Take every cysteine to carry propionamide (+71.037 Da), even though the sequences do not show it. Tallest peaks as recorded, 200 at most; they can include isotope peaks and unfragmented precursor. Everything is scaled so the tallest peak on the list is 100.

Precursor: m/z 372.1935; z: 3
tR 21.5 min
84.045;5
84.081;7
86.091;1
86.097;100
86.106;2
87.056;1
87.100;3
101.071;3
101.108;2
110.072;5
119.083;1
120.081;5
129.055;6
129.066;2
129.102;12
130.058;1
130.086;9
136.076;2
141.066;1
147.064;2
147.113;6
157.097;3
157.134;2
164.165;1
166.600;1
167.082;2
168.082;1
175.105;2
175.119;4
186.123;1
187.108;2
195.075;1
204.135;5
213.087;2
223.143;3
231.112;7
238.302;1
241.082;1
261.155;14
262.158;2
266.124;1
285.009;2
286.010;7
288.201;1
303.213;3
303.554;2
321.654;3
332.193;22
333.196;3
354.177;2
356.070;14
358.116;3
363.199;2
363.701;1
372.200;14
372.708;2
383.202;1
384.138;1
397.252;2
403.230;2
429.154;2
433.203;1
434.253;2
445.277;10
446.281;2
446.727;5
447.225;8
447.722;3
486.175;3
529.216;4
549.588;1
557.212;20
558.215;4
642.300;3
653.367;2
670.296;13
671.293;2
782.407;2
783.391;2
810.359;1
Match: M(diox)GHAGAIIAGGK [0.80] / other [0.20]
Fragment matches: 147.113 is y1+ | 204.135 is y2+ | 261.155 is y3+ | 332.193 is y4+ | 166.600 is y4++ | 445.277 is y5+ | 223.143 is y5++ | 358.116 is b3+ | 429.154 is b4+ | 486.175 is b5+ | 557.212 is b6+ | 670.296 is b7+ | 129.102 is y1-H2O+ | 130.086 is y1-NH3+ | 186.123 is y2-H2O+ | 187.108 is y2-NH3+ | 529.216 is a6+ | 642.300 is a7+ | 101.071 is int(AG-CO) | 129.066 is int(AG) | 266.124 is int(GHA) | 84.081 is immonium K-NH3 | 86.097 is immonium L/I | 101.108 is immonium K | 110.072 is immonium H | 87.100 is immonium L/I iso1 | 262.158 is y3+ iso1 | 333.196 is y4+ iso1 | 446.281 is y5+ iso1 | 558.215 is b6+ iso1

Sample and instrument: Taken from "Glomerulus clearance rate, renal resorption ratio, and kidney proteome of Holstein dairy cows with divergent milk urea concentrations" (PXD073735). Taxonomy: Bos taurus. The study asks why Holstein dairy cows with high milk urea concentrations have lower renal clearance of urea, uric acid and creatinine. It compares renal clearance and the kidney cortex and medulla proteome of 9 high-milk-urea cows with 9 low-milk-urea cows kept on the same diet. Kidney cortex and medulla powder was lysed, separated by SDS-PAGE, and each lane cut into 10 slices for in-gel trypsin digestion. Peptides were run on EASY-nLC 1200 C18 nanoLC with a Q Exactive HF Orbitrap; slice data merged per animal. Recorded for this sample: strain: German Holstein; material: kidney cortex and medulla; medium: total mixed ration, 15% crude protein. Protein digestion was performed with trypsin. Acquisition was done on Q Exactive HF.